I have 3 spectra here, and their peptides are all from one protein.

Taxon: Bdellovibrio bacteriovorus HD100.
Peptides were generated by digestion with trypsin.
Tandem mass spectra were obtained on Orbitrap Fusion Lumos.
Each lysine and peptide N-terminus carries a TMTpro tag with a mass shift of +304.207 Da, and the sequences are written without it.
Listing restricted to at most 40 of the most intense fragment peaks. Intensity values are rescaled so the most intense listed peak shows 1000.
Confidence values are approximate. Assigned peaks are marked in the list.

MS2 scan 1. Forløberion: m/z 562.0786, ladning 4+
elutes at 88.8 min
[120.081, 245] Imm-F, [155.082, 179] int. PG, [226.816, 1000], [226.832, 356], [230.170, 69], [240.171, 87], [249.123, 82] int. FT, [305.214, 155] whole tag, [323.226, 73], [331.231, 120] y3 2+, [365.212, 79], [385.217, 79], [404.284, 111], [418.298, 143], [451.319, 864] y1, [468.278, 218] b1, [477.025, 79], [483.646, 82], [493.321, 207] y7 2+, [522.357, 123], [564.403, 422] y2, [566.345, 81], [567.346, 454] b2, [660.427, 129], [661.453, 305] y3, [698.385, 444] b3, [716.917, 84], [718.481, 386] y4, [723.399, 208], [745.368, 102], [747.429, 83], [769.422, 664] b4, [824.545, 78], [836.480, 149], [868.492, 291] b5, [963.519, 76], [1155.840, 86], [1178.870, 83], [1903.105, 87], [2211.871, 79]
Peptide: YVMAVFTGSPGIGPLK (0.99)

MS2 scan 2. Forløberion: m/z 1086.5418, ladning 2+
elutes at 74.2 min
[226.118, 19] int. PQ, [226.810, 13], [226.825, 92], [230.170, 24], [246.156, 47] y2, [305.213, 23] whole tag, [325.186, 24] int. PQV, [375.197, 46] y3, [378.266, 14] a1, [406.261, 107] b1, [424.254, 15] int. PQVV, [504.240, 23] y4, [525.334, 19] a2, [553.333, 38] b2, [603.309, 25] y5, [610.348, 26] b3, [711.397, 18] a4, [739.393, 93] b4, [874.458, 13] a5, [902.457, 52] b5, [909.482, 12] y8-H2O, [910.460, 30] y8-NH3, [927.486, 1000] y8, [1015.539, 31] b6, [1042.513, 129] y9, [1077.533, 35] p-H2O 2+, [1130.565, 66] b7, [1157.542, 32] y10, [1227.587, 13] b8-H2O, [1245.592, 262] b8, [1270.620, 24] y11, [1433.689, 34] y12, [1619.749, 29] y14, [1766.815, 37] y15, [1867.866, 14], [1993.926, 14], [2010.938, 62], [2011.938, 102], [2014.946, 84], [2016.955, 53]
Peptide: TFGEYLDDPQVVEEAR (0.99)

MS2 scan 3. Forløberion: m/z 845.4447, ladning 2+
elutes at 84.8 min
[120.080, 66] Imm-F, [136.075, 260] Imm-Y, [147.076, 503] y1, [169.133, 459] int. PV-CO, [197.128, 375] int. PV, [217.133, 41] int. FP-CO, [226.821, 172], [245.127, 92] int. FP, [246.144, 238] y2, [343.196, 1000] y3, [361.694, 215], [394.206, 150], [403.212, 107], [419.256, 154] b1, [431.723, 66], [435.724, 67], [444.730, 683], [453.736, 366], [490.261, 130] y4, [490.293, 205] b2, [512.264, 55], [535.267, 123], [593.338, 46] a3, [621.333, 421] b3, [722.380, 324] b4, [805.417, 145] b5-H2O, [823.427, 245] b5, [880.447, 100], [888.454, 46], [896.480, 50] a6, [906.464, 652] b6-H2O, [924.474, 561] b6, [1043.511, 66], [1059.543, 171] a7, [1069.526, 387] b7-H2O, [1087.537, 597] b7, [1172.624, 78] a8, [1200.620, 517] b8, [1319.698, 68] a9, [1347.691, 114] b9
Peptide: NAMTTTYLFPVQ (0.99)

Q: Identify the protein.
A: AraC effector-binding domain-containing protein (Bd2765, Q6MJL0).

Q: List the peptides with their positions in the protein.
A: TFGEYLDDPQVVEEAR (74-89), YVMAVFTGSPGIGPLK (119-134), NAMTTTYLFPVQ (167-178).

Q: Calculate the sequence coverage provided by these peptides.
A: Residue count: 44 covered of 178 total (25%).